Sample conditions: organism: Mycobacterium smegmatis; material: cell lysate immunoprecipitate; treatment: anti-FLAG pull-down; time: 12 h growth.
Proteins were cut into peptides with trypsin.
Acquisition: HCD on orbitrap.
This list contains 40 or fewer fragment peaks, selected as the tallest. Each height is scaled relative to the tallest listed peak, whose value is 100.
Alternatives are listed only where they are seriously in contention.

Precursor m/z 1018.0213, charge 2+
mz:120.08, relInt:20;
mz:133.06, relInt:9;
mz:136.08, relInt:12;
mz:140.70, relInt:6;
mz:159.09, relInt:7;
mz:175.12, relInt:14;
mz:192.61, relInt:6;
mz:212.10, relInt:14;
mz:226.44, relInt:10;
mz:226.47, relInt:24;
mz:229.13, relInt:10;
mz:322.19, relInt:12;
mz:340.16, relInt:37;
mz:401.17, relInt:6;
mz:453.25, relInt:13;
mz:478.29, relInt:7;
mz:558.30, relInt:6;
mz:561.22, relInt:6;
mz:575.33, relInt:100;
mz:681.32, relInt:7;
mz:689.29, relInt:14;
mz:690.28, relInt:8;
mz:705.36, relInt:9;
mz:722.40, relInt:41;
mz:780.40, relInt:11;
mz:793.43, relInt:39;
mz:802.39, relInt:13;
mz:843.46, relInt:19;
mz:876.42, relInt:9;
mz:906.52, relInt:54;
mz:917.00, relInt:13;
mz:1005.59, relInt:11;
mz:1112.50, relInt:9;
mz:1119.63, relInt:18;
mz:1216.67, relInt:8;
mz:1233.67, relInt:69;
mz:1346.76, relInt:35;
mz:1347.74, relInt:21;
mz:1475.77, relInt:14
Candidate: SDFPNQINNVLAFPGVFR [near certain, 99%]
Modifications: none; Chemical formula: C94H139N25O26; Share of listed intensity explained: 75%; Order not fixed by the main ion series: S1-D2, P4-N5, P14-V16
Labelled peaks:
- y1, 175.12
- y2, 322.19
- y5, 575.33
- y6, 722.40
- y7, 793.43
- y8, 906.52
- y9, 1005.59
- y10, 1119.63
- y11, 1233.67
- y12, 1346.76
- y15^2, 843.46
- y16^2, 917.00
- b5, 561.22
- b6, 689.29
- b7, 802.39
- y5-NH3, 558.30
- b10-NH3, 1112.50
- int PN, 212.10
- int PNQ, 340.16
- int PNQI, 453.25
- F immonium, 120.08